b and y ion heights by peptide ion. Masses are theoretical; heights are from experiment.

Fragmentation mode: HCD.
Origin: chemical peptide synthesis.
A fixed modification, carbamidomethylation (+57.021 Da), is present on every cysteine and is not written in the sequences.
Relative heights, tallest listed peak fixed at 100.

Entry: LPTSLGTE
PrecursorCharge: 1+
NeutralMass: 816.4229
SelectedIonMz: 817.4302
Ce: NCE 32
mzs: [148.060,211.144,249.108,306.130,312.192,399.224,419.214,506.246,512.308,569.329,607.293,670.377,704.346]
intensities: [9,41,15,16,40,100,14,12,33,16,6,15,62]
assignment: ["y1","b2","y2","y3","b3","b4","y4","y5","b5","b6","y6","b7","y7"]

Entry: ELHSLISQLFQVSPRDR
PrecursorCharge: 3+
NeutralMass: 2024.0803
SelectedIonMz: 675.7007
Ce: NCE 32
mzs: [175.119,243.134,272.154,365.204,380.193,429.233,467.225,502.767,543.300,559.309,580.309,623.339,630.332,666.855,693.393,723.397,729.400,779.939,780.425,823.455,857.459,891.984,908.484,1004.527]
intensities: [19,4,2,1,21,2,6,5,2,3,5,6,5,44,2,40,3,39,33,100,2,13,3,3]
assignment: ["y1","b2","y4²⁺","y6²⁺","b3","y7²⁺","b4","y8²⁺","y4","y9²⁺","b5","y10²⁺","y5","y11²⁺","b6","y12²⁺","y6","y13²⁺","b7","y14²⁺","y7","y15²⁺","b8","y8"]

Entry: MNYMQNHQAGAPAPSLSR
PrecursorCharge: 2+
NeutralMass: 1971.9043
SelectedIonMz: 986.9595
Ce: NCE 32
mzs: [175.119,246.091,262.151,375.235,409.154,462.267,540.195,559.320,596.315,630.357,653.337,668.253,717.366,727.410,782.296,782.886,798.447,855.468,864.418,919.355,921.439,926.505,1047.413,1054.564,1118.451,1175.472,1191.623,1246.509,1305.666,1414.599,1433.724,1564.765]
intensities: [22,38,9,4,51,3,8,51,12,6,7,5,6,100,4,18,16,63,14,22,6,81,25,59,19,10,39,29,34,10,17,7]
assignment: ["y1","b2","y2","y3","b3","y4","b4","y5","y12²⁺","y6","y13²⁺","b5","y14²⁺","y7","b6","y15²⁺","y8","y9","y16²⁺","b7","y17²⁺","y10","b8","y11","b9","b10","y12","b11","y13","b13","y14","y15"]

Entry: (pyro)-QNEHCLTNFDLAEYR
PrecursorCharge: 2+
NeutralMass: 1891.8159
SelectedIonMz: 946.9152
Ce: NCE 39
mzs: [175.119,226.082,338.182,467.225,492.184,538.262,651.346,652.214,765.298,766.373,866.346,913.441,980.389,1027.484,1128.532,1241.616,1401.647]
intensities: [42,8,81,10,100,17,99,49,11,17,4,15,7,26,43,37,36]
assignment: ["y1","b2","y2","y3","b4","y4","y5","b5","b6","y6","b7","y7","b8","y8","y9","y10","y11"]